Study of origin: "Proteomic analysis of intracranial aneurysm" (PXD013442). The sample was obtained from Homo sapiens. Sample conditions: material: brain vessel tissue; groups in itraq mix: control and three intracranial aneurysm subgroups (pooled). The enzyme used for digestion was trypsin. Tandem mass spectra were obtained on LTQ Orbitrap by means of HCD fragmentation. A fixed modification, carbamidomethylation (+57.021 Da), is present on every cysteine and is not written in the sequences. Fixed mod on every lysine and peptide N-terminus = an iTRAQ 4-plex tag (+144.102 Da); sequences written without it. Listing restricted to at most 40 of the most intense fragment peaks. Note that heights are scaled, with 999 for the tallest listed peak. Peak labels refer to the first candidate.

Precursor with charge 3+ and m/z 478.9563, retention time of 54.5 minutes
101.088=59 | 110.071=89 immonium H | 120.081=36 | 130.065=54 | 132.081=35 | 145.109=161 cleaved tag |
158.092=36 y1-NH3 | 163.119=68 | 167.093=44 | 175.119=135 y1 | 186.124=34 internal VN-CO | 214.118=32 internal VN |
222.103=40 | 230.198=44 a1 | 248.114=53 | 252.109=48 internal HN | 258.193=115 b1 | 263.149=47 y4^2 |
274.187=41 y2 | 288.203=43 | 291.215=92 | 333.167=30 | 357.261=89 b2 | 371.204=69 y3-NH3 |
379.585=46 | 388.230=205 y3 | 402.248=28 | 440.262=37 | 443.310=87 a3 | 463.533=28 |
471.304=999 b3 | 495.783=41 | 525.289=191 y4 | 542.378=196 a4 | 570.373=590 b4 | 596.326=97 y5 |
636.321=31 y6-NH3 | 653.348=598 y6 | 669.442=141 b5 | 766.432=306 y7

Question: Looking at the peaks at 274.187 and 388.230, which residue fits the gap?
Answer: Gap of 114.043 observed, consistent with residue mass 114.043 for asparagine (N).

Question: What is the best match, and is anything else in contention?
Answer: {"LVNVVLGAHNVR": 0.99}

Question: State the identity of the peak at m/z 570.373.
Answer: Peak m/z 570.373 -> b4: the first 4 residues (LVNV), charge 1+.

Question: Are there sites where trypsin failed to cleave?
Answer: No missed sites.